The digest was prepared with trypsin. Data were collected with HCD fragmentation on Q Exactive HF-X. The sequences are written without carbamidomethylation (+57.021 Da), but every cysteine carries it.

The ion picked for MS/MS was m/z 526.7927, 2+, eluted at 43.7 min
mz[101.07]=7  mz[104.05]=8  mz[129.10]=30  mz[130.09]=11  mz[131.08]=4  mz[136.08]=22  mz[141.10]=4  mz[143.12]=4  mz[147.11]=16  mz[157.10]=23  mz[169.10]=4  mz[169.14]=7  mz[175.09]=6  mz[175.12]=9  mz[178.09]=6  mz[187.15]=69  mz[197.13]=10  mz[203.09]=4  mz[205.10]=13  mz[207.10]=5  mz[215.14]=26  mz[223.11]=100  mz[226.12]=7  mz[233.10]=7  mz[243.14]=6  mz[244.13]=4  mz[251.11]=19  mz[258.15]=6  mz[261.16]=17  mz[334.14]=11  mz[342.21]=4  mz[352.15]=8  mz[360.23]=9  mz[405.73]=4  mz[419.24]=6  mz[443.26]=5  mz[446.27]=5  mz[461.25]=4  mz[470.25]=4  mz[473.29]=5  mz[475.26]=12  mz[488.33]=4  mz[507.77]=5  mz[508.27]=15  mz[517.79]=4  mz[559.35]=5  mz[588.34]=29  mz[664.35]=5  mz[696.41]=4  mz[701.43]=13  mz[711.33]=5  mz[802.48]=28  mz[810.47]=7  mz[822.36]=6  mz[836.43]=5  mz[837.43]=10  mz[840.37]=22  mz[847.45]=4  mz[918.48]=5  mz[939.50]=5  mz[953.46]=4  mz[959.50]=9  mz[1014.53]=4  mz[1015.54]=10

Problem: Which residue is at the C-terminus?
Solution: Lysine (K).

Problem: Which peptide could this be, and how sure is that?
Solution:
  SYTILDVNK - confident, 99%

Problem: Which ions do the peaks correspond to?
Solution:
  147.11 y1
  261.16 y2
  475.26 y4
  588.34 y5
  701.43 y6
  802.48 y7
  251.11 b2
  352.15 b3
  129.10 y1-H2O
  130.09 y1-NH3
  244.13 y2-NH3
  334.14 b3-H2O
  223.11 a2
  517.79 prec-H2O²⁺
  187.15 int. TI-CO
  197.13 int. TI-H2O
  215.14 int. TI
  342.21 int. ILD
  136.08 immonium Y

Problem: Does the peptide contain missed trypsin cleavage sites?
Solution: The peptide contains none.

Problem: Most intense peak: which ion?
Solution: The annotation at m/z 223.11 is a2, which stands for the first 2 residues (SY), charge 1+, minus CO.